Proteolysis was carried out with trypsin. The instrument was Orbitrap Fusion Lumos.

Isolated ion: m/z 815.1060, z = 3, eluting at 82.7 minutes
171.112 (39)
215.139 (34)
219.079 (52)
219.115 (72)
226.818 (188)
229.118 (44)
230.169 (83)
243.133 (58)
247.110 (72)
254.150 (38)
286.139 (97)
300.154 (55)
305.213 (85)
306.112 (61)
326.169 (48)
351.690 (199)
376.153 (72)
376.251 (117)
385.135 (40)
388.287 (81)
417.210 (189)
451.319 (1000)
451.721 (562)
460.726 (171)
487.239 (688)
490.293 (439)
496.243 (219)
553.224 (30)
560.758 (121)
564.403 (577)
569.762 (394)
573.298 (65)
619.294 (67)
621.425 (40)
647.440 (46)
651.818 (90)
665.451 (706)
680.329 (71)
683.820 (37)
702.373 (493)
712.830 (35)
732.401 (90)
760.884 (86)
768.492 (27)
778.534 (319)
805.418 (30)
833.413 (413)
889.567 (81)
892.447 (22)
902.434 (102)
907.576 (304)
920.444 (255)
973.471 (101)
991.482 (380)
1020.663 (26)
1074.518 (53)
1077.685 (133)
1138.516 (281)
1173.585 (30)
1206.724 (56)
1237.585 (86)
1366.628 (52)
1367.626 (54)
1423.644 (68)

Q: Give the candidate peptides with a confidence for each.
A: {"(+304.21)-ANPDMSAM(+15.99)VEGIELTLK(+304.21)": 0.99}

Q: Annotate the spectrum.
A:
171.112 internal-GI
215.139 internal-LT
219.079 internal-MS
219.115 internal-M(+15.99)V-CO
229.118 internal-VE
243.133 internal-IE
247.110 internal-M(+15.99)V
286.139 internal-VEG
300.154 internal-EGI
305.213 tag ion
306.112 internal-SAM(+15.99)
376.153 internal-M(+15.99)VE
376.251 b1
451.319 y1
490.293 b2
564.403 y2
647.440 y3-H2O
665.451 y3
702.373 b4
778.534 y4
805.418 a5
833.413 b5
889.567 y5-H2O
892.447 a6
902.434 b6-H2O
907.576 y5
920.444 b6
973.471 b7-H2O
991.482 b7
1020.663 y6
1074.518 b8-CH4SO
1077.685 y7
1138.516 b8
1173.585 b9-CH4SO
1206.724 y8
1237.585 b9
1366.628 b10
1367.626 b10 M+1
1423.644 b11